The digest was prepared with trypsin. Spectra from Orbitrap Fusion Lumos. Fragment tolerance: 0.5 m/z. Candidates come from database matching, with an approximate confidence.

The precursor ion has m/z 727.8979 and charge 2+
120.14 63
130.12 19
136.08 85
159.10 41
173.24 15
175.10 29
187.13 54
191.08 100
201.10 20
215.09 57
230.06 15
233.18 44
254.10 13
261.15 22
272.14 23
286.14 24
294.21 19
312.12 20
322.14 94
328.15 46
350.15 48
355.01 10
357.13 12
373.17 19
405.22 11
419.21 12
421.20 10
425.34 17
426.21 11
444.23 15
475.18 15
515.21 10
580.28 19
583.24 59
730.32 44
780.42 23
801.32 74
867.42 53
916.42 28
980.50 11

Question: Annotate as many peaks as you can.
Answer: y2+ +FK (294.21), y5+ +SAQ (580.28), y7+ +SL (780.42), y8+ +S (867.42), y9+ +L (980.50), b2+ +DV (215.09), b3+ +I (328.15), b4+ +F (475.18), y1-NH3+ (130.12), y3-NH3+ (405.22), y8-H2O++ (425.34), a2+ (187.13), Imm-F (120.14)

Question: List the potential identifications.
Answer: {"DVIFLSSLSAQFK": "99%"}

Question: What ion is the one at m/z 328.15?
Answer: Assignment for m/z 328.15: b3+, i.e. the first 3 residues (DVI), charge 1+.

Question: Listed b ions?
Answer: b2, b3 and b4.